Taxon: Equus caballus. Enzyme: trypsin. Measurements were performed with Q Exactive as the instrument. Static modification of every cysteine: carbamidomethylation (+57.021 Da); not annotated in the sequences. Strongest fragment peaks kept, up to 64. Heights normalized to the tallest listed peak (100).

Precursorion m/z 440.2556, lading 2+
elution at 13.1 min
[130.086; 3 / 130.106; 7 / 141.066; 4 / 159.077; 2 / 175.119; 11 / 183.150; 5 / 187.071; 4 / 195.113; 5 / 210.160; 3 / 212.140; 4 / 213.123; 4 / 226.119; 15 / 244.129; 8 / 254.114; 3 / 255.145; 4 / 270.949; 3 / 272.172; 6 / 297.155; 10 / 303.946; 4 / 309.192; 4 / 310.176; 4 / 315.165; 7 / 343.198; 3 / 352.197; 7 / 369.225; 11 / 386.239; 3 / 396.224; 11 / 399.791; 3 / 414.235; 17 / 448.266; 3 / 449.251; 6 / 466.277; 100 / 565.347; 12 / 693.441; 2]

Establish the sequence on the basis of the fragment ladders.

Precursor m/z = 440.2556, charge = 2+, neutral mass = 878.497 Da.

y series, read from the C-terminus, starting from water plus a proton (19.018):
y1 175.119: +156.101 = R
y2 272.172: +97.053 = P
y3 369.225: +97.053 = P
y4 466.277: +97.052 = P
y5 565.347: +99.070 = V
y6 693.441: +128.094 = K
What is left from the last y ion to MH+: 186.06 = possibly W, or A + D, or E + G (order not shown)

b-ion ladder, read starting at the N-terminus, from a single proton (1.007):
b(n) 187.071: +186.064 = possibly W, or A + D, or E + G (order not shown)
b(n) 315.165: +128.094 = K
b(n) 414.235: +99.070 = V

From these steps alone: [186.064 Da]KVPPPR.

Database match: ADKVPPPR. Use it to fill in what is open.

186.064 Da is AD, whose residues add up to 186.064.
Its calculated mass is 878.497 Da, and the precursor gives 878.497.

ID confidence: very strong
Marked peaks: 466.277 is y_4+; 414.235 is b_4+; 565.347 is y_5+; 369.225 is y_3+; 396.224 is b_4-H2O+; 175.119 is y_1+; 297.155 is b_3-H2O+; 244.129 is int(DK); 352.197 is y_3-NH3+; 315.165 is b_3+; 272.172 is y_2+; 449.251 is y_4-NH3+; 195.113 is int(PP); 255.145 is y_2-NH3+; 187.071 is b_2+; 386.239 is a_4+; 343.198 is int(DKV); 448.266 is y_4-H2O+; 693.441 is y_6+; 159.077 is a_2+